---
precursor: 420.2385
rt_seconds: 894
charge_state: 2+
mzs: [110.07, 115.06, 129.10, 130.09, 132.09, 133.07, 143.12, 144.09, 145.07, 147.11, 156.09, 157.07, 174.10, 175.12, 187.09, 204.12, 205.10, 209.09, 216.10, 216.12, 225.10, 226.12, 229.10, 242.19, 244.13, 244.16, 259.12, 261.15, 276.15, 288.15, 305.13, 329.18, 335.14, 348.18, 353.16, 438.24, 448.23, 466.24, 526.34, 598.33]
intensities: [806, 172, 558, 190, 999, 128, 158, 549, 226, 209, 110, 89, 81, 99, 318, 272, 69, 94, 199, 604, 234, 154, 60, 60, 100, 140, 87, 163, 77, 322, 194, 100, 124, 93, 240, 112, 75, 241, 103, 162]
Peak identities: 147.11 [y1 +K], 261.15 [y2 +N], 244.16 [y4^2+ +II], 225.10 [b2 +HS], 353.16 [b3 +Q], 466.24 [b4 +I], 129.10 [y1-H2O], 130.09 [y1-NH3], 244.13 [y2-NH3], 335.14 [b3-H2O], 448.23 [b4-H2O], 438.24 [a4], 329.18 [SQI internal], 110.07 [Imm-H]
Top candidate: HSQIINK (confident)
Modified residues: none
Precursor mass error: -4.3 ppm
Explained intensity: 38%
Backbone bonds with an ion: 5 of 6
Species: Homo sapiens
Neutral mass: 838.462 Da
Residues the ladder does not order: H1-S2

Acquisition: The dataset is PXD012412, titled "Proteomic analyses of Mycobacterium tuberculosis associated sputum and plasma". The study covers Mycobacterium tuberculosis and Homo sapiens. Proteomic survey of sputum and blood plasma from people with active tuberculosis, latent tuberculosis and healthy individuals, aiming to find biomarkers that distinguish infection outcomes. The sample: extract: FASP tryptic digest. The proteins had been digested by trypsin. The spectra come from Q Exactive, and fragmentation was by HCD.